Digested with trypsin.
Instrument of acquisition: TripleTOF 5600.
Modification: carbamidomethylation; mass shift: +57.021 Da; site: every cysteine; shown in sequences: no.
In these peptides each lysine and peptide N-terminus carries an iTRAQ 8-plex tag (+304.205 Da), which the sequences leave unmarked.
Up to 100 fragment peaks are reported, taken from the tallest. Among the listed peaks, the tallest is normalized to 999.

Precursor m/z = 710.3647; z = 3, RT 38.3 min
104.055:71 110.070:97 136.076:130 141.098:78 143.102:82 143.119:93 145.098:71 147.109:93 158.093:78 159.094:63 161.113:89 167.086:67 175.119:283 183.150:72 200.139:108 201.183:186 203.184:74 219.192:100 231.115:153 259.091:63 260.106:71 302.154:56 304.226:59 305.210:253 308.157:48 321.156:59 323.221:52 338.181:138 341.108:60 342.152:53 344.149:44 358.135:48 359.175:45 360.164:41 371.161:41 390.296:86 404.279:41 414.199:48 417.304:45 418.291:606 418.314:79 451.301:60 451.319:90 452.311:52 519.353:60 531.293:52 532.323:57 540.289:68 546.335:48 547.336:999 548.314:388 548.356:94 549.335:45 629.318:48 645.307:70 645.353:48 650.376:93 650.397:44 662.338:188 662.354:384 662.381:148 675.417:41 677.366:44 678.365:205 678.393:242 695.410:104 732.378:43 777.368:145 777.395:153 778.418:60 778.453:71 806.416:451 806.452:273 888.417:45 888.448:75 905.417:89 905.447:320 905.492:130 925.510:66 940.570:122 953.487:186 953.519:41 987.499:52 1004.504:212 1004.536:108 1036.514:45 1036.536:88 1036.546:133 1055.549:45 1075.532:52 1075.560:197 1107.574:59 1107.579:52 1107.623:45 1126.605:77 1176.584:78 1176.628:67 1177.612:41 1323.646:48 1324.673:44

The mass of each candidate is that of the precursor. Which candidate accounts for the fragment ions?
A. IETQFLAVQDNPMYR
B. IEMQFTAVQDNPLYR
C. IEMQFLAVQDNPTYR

Choice B, IEMQFTAVQDNPLYR.

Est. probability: 0.99
Identified fragments: 104.055: imm. M, 136.076: imm. Y, 158.093: y1-NH3, 175.119: y1, 260.106: internal MQ, 305.210: cleaved tag, 321.156: y2-NH3, 338.181: y2, 358.135: internal QDN, 390.296: a1, 414.199: internal AVQD, 418.291: b1, 519.353: a2, 531.293: y4-NH3, 547.336: b2, 548.314: y4, 650.376: a3, 662.338: y11^2, 662.354: y5, 777.395: y6, 806.452: b4, 888.417: y7-NH3, 905.447: y7, 925.510: a5, 953.519: b5, 987.499: y8-NH3, 1004.504: y8, 1036.546: b6-H2O, 1075.560: y9, 1107.579: b7-H2O, 1176.584: y10, 1323.646: y11